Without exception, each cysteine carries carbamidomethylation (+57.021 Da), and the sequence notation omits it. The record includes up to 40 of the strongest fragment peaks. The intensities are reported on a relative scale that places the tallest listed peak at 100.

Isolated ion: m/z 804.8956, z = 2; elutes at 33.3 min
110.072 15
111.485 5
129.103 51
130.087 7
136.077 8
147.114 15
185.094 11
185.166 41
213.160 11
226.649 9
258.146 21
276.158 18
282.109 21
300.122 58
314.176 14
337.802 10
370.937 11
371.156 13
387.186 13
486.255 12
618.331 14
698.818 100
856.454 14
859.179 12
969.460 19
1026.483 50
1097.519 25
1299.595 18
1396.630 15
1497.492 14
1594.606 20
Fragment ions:
y13^2+: 698.818
PSD internal: 300.122
y1-18: 129.103
y9: 1026.483
a2: 185.166
y10: 1097.519
y2-18: 258.146
PSD-18 internal: 282.109
y8: 969.460
y2: 276.158
y13: 1396.630
y1: 147.114
PSDA internal: 371.156
y3-18: 387.186
PS internal: 185.094
b2: 213.160
imm(Y): 136.077
y1-17: 130.087
Leading candidate: VLPSDAGGSYKEEEK (prob. 0.99)
Modified residues: none
Molecular formula: C69H109N17O27
Backbone bonds with an ion: 6 of 14
From protein: Zinc finger and BTB domain-containing protein 39 (ZBTB39, O15060)
Location: 173-187
Organism: Homo sapiens
Observed mass: 1607.777 Da
Residues whose order the peaks leave open: V1-L2, P3-D5, G8-E13

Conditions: Source organism: Homo sapiens. The peptide ions were fragmented by HCD.